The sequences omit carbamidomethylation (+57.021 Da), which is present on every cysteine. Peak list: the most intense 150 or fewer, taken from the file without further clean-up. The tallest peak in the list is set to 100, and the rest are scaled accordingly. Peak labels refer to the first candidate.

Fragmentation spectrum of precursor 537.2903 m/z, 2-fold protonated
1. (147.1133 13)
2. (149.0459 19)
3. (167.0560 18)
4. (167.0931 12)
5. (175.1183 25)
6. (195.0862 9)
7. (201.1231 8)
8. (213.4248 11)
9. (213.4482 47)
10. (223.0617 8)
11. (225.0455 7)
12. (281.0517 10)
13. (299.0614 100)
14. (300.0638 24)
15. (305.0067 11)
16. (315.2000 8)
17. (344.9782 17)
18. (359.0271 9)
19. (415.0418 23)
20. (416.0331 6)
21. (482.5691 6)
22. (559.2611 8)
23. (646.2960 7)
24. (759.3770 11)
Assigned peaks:
| m/z | ion |
|---|---|
| 147.1133 | y1 +K |
| 315.2000 | y3 +PA |
| 559.2611 | b4 |
| 646.2960 | b5 +S |
| 759.3770 | b6 +L |
| 201.1231 | y2-NH3 |
Putative peptide: RTWDSLPAK
Conf.: 90%
Bond coverage: 4 of 8; Source protein: Dihydrofolate reductase (folA, P9WNX1); Taxon: Mycobacterium tuberculosis; Neutral mass: 1072.566 Da

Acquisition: Material from Mycobacterium tuberculosis was analysed. The sample: material: cells; medium: Middlebrook 7H9 with OADC; extract: whole-cell lysate, in-gel trypsin digest. The protein sample was treated with trypsin for digestion. Mass spectrometer used: Q Exactive.